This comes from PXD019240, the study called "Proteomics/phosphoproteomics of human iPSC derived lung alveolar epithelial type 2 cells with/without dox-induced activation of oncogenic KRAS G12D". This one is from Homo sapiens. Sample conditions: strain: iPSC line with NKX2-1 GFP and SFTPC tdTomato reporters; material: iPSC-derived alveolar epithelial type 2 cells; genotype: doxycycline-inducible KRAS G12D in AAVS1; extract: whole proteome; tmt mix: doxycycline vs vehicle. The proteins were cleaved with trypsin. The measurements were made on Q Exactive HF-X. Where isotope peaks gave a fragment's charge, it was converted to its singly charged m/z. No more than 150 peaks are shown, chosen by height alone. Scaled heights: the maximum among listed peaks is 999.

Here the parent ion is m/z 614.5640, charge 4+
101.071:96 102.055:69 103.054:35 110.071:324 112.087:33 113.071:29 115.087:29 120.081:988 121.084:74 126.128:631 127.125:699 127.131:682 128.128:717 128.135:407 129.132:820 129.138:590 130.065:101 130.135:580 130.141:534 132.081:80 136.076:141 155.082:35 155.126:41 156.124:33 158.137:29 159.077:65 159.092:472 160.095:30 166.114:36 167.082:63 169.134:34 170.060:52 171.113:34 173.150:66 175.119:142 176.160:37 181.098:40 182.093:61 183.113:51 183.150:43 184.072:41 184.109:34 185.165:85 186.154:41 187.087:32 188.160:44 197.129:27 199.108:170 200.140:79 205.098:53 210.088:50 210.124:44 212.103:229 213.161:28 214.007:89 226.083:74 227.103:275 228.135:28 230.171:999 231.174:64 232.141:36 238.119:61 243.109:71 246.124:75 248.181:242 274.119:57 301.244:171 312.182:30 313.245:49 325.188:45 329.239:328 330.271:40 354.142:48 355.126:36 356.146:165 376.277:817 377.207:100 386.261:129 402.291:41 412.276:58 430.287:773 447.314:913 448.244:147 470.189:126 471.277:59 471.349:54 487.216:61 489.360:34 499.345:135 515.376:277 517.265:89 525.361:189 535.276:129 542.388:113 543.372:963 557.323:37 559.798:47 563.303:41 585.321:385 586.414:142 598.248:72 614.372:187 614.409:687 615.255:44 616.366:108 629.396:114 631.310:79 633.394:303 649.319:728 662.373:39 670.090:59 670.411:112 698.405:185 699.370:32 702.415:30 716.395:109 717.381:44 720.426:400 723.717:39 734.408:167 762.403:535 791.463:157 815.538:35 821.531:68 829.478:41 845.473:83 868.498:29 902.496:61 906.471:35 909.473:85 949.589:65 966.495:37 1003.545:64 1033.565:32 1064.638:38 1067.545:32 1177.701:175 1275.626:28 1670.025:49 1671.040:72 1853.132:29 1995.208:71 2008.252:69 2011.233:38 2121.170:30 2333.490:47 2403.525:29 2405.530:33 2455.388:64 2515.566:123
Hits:
1) [TMT6plex]-M[Oxidation]ASNIFGTPEENQASWAK[TMT6plex], probability 99%
Formula: C102[13C]8H169N25[15N]2O34S
Matched intensity: 66%
Bonds covered: 14 of 17
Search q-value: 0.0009
From protein: Jupiter microtubule associated homolog 1 (JPT1, Q9UK76)
Location: 47-64
Protein's organism: Homo sapiens
Neutral mass: 2454.227 Da
Order not fixed by the main ion series: P9-E11, N12-Q13
Peak labels: 101.071 = Imm-Q, 102.055 = Imm-E, 120.081 = Imm-F, 121.084 = Imm-F M+1, 126.128 = reporter, 127.125 = reporter, 127.131 = reporter, 128.128 = reporter, 128.135 = reporter, 129.132 = reporter, 129.138 = reporter, 130.135 = reporter, 130.141 = reporter, 159.077 = int. AS, 159.092 = Imm-W, 160.095 = Imm-W M+1, 171.113 = int. TP-CO, 181.098 = int. TP-H2O, 199.108 = int. TP, 200.140 = int. NI-CO, 205.098 = int. FG, 227.103 = int. PE, 228.135 = int. NI, 230.171 = cleaved tag, 231.174 = cleaved tag M+1, 243.109 = int. NQ, 246.124 = int. SW-CO, 274.119 = int. SW, 356.146 = int. PEE, 376.277 = y1, 377.207 = b1, 430.287 = y2-NH3, 447.314 = y2, 448.244 = b2, 470.189 = int. PEEN, 471.277 = b3-CH4SO, 517.265 = b3-H2O, 535.276 = b3, 585.321 = b4-CH4SO, 598.248 = int. PEENQ, 616.366 = y3-NH3, 631.310 = b4-H2O, 633.394 = y3, 649.319 = b4, 698.405 = b5-CH4SO, 702.415 = y4-H2O, 720.426 = y4, 734.408 = a5, 762.403 = b5, 791.463 = y5, 845.473 = b6-CH4SO, 902.496 = y6-NH3, 909.473 = b6, 966.495 = b7, 1003.545 = b8-CH4SO, 1033.565 = y7, 1067.545 = b8, 1275.626 = b10-H2O